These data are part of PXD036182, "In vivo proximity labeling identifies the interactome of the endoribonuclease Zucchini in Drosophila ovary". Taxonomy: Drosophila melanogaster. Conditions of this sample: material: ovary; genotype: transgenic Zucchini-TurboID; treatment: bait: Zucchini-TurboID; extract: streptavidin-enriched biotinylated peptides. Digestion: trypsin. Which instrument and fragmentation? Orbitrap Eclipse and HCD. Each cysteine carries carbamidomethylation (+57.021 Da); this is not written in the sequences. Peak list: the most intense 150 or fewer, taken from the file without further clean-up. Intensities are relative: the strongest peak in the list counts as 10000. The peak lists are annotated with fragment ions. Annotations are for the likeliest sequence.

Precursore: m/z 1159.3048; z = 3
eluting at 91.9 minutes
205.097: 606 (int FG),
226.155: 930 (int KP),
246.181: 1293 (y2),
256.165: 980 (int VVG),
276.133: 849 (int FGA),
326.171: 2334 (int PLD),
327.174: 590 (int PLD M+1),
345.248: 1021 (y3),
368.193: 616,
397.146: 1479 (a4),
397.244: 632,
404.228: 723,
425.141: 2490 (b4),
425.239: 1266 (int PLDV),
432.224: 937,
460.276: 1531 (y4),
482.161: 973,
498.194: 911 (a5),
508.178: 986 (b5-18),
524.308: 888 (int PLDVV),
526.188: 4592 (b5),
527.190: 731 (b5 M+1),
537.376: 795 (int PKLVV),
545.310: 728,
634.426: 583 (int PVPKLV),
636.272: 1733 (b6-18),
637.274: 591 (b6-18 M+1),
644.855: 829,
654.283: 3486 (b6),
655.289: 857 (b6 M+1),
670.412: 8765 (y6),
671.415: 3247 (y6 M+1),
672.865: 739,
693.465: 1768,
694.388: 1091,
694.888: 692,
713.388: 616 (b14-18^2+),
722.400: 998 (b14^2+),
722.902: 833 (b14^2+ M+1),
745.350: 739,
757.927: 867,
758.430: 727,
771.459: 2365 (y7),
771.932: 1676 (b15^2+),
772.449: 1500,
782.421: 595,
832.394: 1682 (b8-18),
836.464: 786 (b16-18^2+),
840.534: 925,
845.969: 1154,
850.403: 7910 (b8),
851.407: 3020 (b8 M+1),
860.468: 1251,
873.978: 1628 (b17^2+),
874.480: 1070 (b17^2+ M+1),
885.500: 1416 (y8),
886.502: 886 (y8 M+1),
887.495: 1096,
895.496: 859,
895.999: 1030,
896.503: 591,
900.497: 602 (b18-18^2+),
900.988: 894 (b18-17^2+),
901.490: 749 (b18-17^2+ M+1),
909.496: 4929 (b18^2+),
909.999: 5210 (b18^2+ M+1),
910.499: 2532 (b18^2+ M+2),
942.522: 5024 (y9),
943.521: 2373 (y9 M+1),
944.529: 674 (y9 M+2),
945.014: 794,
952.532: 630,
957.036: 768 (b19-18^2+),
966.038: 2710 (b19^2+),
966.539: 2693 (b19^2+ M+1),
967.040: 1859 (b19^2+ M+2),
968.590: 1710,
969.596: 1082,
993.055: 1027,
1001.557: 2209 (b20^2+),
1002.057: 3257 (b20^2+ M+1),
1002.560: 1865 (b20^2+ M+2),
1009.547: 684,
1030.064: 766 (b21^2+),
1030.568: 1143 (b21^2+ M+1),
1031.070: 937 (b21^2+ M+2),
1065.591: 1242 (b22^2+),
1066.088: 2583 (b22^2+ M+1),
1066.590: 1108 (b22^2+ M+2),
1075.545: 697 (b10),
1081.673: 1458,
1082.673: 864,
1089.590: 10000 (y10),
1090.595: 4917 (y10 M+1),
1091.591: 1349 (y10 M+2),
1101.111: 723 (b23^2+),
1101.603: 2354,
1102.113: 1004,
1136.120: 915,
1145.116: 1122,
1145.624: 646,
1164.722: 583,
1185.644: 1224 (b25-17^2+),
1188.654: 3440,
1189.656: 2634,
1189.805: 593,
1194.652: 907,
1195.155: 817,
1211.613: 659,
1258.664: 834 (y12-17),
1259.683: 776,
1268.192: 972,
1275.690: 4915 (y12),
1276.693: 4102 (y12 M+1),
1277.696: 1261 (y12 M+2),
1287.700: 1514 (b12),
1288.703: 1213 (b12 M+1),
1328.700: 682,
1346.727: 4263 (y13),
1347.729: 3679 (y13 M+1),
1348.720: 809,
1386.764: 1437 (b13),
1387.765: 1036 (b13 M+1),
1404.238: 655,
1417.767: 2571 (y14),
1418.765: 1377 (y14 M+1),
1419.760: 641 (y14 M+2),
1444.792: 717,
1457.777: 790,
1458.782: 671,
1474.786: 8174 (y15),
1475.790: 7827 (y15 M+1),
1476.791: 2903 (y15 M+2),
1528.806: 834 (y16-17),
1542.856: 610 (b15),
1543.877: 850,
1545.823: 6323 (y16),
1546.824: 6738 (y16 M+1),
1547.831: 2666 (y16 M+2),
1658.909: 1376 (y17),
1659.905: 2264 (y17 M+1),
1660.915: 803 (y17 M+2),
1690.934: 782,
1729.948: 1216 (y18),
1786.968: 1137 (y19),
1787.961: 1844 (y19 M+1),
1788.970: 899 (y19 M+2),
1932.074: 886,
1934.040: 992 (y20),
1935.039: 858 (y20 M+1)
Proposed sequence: GDDHTKPVPKLVVGVFGAIAGAASVFGNTPLDVVK - 99%
Modifications: none | Calculated monoisotopic mass: 3474.8875 Da | Bonds covered: 25 of 34 | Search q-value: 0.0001 | Source protein: Citrate transport protein (sea, Q7KSQ0) | Location: 219-253 | Organism: Drosophila melanogaster | Precursor neutral mass: 3474.893 Da | Residues whose order the peaks leave open: G1-H4, P7-V8, P9-K10, L11-V12, S24-V25, P30-L31, V34-K35